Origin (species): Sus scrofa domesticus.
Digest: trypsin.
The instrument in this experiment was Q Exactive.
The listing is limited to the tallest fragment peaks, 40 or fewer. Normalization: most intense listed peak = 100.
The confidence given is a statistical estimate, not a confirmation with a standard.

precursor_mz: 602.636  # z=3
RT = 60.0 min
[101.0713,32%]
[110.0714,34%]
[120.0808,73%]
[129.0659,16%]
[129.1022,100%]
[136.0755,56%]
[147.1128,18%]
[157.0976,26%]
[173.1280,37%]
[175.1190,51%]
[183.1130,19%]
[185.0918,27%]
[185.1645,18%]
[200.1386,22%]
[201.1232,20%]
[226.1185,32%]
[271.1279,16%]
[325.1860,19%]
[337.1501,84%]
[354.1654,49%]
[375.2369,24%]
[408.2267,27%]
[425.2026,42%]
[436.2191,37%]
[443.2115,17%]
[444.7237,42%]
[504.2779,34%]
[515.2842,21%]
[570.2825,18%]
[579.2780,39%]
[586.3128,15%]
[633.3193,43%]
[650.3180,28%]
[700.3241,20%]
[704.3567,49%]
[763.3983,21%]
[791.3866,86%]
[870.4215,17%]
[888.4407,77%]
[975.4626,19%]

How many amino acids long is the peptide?
A total of 16 residues.

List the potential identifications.
EPQVYTLSPSAEELSR - 99%

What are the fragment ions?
[(101.0713, "Imm-Q"), (136.0755, "Imm-Y"), (157.0976, "SP-CO internal"), (173.1280, "LS-CO internal"), (175.1190, "y1"), (183.1130, "LS-H2O internal"), (185.0918, "SP internal"), (201.1232, "LS internal"), (226.1185, "PQ internal"), (325.1860, "PQV internal"), (337.1501, "b3-H2O"), (375.2369, "y3"), (436.2191, "b4-H2O"), (443.2115, "AEEL internal"), (444.7237, "y8²⁺"), (504.2779, "y4"), (633.3193, "y5"), (700.3241, "b6-H2O"), (704.3567, "y6"), (791.3866, "y7"), (870.4215, "y8-H2O"), (888.4407, "y8")]

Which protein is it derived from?
Ig-like domain-containing protein (A0A8D0T8I9), residues 393 to 408; number of other genes with the same peptide: 5.

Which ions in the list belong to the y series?
y1, y3, y4, y5, y6, y7 and y8.

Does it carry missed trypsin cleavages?
Zero.